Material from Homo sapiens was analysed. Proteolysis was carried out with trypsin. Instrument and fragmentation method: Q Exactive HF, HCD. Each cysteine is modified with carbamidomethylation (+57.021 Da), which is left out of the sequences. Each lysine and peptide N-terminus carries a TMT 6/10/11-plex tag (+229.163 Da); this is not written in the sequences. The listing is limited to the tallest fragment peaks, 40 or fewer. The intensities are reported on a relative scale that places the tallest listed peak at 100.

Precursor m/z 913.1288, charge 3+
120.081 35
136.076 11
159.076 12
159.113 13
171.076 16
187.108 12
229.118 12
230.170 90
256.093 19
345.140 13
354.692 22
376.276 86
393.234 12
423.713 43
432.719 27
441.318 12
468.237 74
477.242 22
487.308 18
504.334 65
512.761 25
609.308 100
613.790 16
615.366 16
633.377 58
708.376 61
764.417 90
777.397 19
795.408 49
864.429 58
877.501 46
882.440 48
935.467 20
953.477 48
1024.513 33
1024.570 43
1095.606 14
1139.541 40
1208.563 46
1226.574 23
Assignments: 376.28 [y(1)]; 504.33 [y(2)]; 633.38 [y(3)]; 764.42 [y(4)]; 877.50 [y(5)]; 1024.57 [y(6)]; 1095.61 [y(7)]; 393.23 [b(1)]; 609.31 [b(3)]; 708.38 [b(4)]; 795.41 [b(5)]; 882.44 [b(6)]; 953.48 [b(7)]; 1024.51 [b(8)]; 1139.54 [b(9)]; 1226.57 [b(10)]; 487.31 [y(2)-NH3]; 615.37 [y(3)-H2O]; 777.40 [b(5)-H2O]; 864.43 [b(6)-H2O]; 935.47 [b(7)-H2O]; 1208.56 [b(10)-H2O]; 159.08 [SA internal]; 159.11 [VS-CO internal]; 187.11 [VS internal]; 229.12 [VE internal]; 345.14 [SAAD internal]; 120.08 [Imm-F]; 136.08 [Imm-Y]; 230.17 [whole tag]
Leading candidate: YTDVSSAADSVESTAFIMEQK (confidence 0.99)
PTMs: only the fixed ones; Molecular formula: C113[13C]8H191N25[15N]2O42S; Monoisotopic mass: 2736.3570 Da; Intensity explained: 81%; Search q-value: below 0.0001; Protein: Cordon-bleu protein-like 1 (COBLL1, Q53SF7); Taxon: Homo sapiens; Stretches of unproven order: T2-D3, V11-T14